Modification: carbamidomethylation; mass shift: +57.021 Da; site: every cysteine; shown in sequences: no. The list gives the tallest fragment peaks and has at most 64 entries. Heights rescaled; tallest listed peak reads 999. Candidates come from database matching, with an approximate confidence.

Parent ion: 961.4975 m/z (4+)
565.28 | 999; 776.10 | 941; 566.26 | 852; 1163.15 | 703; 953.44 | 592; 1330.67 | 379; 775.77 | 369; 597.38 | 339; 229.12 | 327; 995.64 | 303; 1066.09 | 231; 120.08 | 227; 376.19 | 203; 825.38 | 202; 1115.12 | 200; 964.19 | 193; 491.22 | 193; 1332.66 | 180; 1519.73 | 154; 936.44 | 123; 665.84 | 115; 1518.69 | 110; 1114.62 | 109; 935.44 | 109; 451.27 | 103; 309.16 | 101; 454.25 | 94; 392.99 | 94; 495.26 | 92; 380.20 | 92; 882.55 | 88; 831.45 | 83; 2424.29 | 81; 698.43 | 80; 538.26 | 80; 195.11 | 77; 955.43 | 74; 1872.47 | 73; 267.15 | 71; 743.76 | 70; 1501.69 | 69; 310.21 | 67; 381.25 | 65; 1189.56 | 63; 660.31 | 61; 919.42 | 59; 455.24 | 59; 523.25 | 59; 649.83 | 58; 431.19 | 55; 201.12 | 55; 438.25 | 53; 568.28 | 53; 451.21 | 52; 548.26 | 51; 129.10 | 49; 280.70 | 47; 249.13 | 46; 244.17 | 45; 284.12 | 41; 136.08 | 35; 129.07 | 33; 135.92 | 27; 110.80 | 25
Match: VEFFSSQQPPN[+0.9840]AGQPPPPLPVIALPGVDDSYPPQKK
Match confidence: 60%
Other contenders: VEFFSSQQPPNAGQ[+0.9840]PPPPLPVIALPGVDDSYPPQKK, probability 30%
The fragments leave the site open.
Protein's organism: Homo sapiens
Annotated peaks (first sequence):
565.28 | 999 [?]; 776.10 | 941 [y22+++ iso1]; 566.26 | 852 [?]; 1163.15 | 703 [y22++]; 953.44 | 592 [b8]; 1330.67 | 379 [y12]; 775.77 | 369 [y22+++]; 597.38 | 339 [y5]; 229.12 | 327 [b2]; 995.64 | 303 [?]; 1066.09 | 231 [y20++]; 120.08 | 227 [imm(F)]; 376.19 | 203 [b3]; 825.38 | 202 [b7]; 1115.12 | 200 [y21++ iso1]; 964.19 | 193 [y28+++]; 491.22 | 193 [?]; 1332.66 | 180 [?]; 1519.73 | 154 [?]; 936.44 | 123 [b8-H2O iso1]; 665.84 | 115 [y12++]; 1518.69 | 110 [b14]; 1114.62 | 109 [y21++]; 935.44 | 109 [b8-H2O]; 451.27 | 103 [int PPQK]; 309.16 | 101 [?]; 454.25 | 94 [?]; 392.99 | 94 [?]; 495.26 | 92 [a4]; 380.20 | 92 [int GQPP]; 882.55 | 88 [?]; 831.45 | 83 [?]; 2424.29 | 81 [?]; 698.43 | 80 [?]; 538.26 | 80 [?]; 195.11 | 77 [int PP]; 955.43 | 74 [?]; 1872.47 | 73 [y35++]; 267.15 | 71 [?]; 743.76 | 70 [?]; 1501.69 | 69 [?]; 310.21 | 67 [int LPV]; 381.25 | 65 [int PVIA]; 1189.56 | 63 [?]; 660.31 | 61 [?]; 919.42 | 59 [?]; 455.24 | 59 [?]; 523.25 | 59 [b4]; 649.83 | 58 [?]; 431.19 | 55 [int SSQQ]; 201.12 | 55 [a2]; 438.25 | 53 [?]; 568.28 | 53 [?]; 451.21 | 52 [?]; 548.26 | 51 [?]; 129.10 | 49 [y1-H2O]; 280.70 | 47 [?]; 249.13 | 46 [?]; 244.17 | 45 [?]; 284.12 | 41 [int PN[+0.9840]A]; 136.08 | 35 [imm(Y)]; 129.07 | 33 [int AG]; 135.92 | 27 [?]; 110.80 | 25 [?]

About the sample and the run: Species of origin: Homo sapiens. The digesting enzyme was trypsin. How were the ions fragmented? By HCD.